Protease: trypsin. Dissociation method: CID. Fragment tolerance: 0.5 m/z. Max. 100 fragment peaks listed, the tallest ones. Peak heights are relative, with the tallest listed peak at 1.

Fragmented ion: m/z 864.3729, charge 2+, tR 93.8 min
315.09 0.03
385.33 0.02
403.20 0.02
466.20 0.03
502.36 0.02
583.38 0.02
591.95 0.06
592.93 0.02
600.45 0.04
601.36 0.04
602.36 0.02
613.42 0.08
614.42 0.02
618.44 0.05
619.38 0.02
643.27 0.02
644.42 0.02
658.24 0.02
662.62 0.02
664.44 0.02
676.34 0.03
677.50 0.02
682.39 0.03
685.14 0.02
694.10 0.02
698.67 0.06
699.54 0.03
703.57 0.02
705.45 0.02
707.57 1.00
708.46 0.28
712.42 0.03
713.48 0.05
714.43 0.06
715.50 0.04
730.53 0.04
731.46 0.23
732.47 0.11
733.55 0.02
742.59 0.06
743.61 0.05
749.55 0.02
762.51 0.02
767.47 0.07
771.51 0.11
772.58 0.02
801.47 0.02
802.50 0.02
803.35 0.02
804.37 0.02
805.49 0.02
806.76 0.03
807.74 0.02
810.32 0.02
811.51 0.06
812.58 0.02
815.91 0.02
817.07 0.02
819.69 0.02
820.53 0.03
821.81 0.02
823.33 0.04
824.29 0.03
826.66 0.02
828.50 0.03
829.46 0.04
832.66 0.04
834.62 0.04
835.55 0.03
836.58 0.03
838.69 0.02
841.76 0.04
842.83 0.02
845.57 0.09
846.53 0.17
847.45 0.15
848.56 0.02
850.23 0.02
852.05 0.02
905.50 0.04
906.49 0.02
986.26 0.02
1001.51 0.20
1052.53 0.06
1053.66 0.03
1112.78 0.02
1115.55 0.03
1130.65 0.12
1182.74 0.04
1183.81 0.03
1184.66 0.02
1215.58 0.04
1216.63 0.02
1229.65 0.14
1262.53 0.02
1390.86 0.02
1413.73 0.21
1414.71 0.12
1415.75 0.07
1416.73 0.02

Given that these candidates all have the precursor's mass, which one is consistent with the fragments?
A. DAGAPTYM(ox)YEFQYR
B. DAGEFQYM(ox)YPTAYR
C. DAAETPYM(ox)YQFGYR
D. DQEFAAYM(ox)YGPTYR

Option A: DAGAPTYM(ox)YEFQYR. Matched b and y ions by option: 17 for A, 5 for B, 3 for C and 5 for D.

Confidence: 0.99
Fragment ions:
mz,ion
466.20,y3 +QYR
613.42,y4 +F
742.59,y5 +E
905.50,y6 +Y
1052.53,y7 +M(ox)
1215.58,y8 +Y
1413.73,y10 +PT
707.57,y10(2+)
771.51,y12(2+) +GA
315.09,b4
676.34,b7 +PTY
823.33,b8 +M(ox)
1115.55,b10 +YE
614.42,y4+i
906.49,y6+i
1053.66,y7+i
1216.63,y8+i
1414.71,y10+i